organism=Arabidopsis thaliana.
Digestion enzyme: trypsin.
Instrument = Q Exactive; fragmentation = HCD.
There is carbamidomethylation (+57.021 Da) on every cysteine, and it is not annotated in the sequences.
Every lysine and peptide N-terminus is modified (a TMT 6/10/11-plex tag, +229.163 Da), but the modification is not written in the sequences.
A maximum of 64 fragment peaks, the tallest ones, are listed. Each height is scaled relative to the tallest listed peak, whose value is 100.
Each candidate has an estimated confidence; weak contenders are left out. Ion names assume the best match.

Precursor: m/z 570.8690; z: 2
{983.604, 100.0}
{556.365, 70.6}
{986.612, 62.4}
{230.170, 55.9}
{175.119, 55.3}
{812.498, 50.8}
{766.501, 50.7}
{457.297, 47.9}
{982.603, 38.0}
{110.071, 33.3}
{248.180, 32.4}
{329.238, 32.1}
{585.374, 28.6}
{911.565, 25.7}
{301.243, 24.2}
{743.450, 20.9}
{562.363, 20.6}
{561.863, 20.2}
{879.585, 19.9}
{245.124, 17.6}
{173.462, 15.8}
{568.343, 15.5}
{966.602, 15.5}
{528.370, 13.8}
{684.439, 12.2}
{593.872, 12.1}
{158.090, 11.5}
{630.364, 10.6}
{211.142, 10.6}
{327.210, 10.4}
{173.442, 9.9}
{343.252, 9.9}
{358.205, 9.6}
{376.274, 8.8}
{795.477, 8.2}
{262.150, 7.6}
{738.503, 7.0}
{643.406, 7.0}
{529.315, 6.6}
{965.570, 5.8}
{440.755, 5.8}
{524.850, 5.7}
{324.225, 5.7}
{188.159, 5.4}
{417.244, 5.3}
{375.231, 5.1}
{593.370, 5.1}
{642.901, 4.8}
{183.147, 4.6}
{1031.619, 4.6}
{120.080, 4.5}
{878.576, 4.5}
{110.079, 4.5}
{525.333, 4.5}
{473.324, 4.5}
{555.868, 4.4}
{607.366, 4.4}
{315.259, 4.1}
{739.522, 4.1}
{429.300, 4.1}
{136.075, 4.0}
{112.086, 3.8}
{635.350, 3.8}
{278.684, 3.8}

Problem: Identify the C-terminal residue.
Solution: It is arginine (R).

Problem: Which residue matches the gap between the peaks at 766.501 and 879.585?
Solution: Gap of 113.084 observed, consistent with residue mass 113.084 for leucine or isoleucine (L/I).

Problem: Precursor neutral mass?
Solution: In daltons, 1139.723, from (m/z − 1.00728) × 2.

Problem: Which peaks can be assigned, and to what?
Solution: 175.119 -> y1, 262.150 -> y2, 375.231 -> y3, 585.374 -> y5, 684.439 -> y6, 812.498 -> y7, 329.238 -> b1, 457.297 -> b2, 556.365 -> b3, 766.501 -> b5, 879.585 -> b6, 158.090 -> y1-NH3, 245.124 -> y2-NH3, 358.205 -> y3-NH3, 568.343 -> y5-NH3, 795.477 -> y7-NH3, 301.243 -> a1, 429.300 -> a2, 528.370 -> a3, 738.503 -> a5, 561.863 -> precursor-H2O++, 183.147 -> internal PL-CO, 211.142 -> internal PL, 324.225 -> internal PLL, 112.086 -> immonium R-NH3, 230.170 -> tag ion, 562.363 -> precursor-H2O++ iso1

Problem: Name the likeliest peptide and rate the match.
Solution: VQVPLLSR
Estimated probability: 99%